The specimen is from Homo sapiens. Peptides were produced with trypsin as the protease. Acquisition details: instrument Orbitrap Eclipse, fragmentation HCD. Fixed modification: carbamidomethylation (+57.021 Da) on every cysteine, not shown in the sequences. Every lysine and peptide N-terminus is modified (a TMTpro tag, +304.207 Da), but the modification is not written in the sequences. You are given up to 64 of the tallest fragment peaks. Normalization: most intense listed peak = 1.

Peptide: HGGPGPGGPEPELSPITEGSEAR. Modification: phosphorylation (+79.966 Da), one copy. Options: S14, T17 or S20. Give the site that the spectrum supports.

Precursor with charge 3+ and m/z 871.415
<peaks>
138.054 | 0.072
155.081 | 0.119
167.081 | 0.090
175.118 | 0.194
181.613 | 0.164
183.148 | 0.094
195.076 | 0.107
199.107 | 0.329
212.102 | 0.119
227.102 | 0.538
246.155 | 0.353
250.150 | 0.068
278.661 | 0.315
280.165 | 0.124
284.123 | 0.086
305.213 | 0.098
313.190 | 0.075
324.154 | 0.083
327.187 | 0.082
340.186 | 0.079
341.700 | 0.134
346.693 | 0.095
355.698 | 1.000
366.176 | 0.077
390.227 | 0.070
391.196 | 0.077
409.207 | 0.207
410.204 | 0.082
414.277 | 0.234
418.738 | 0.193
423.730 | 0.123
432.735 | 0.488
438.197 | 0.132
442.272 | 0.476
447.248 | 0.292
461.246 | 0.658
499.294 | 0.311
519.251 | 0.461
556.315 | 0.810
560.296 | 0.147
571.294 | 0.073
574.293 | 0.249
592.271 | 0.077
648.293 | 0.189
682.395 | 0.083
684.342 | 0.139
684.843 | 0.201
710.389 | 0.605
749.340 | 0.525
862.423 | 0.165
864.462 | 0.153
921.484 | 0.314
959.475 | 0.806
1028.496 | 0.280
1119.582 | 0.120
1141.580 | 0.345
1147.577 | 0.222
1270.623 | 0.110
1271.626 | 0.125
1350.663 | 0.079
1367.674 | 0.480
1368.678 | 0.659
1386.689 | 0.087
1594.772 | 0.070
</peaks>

The peptide is HGGPGPGGPEPELS(ph)PITEGSEAR; the site is S14. The site that agrees with y7 at 749.340, y8 at 862.423 and y9 at 959.475 is S14 and not T17. Ion evidence (y5 at 519.251, y7 at 749.340 and y9 at 959.475) fits S14, not S20.

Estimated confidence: 99%
Peaks accounted for: GP internal at 155.081, y1 at 175.118, PE-CO internal at 199.107, GGP internal at 212.102, PE internal at 227.102, y2 at 246.155, b2 2+ at 250.150, b3 2+ at 278.661, GPE internal at 284.123, whole tag at 305.213, PEP internal at 324.154, b4 2+ at 327.187, PEL internal at 340.186, b5-H2O 2+ at 346.693, b5 2+ at 355.698, PGPGG internal at 366.176, a1 at 414.277, b7-H2O 2+ at 423.730, b7 2+ at 432.735, PGGPE internal at 438.197, b1 at 442.272, b8 2+ at 461.246, b2 at 499.294, y5 at 519.251, b3 at 556.315, y11-H3PO4 2+ at 571.294, b10 2+ at 574.293, y6 at 648.293, a5 at 682.395, y13-H3PO4 2+ at 684.342, y13-H3PO4 2+ 13C at 684.843, b5 at 710.389, y7 at 749.340, y8 at 862.423, b7 at 864.462, b8 at 921.484, y9 at 959.475, y10-H3PO4 at 1028.496, a10 at 1119.582, y11-H3PO4 at 1141.580, b10 at 1147.577, y12-H3PO4 at 1270.623, y12-H3PO4 13C at 1271.626, y13-H3PO4 at 1367.674, y13-H3PO4 13C at 1368.678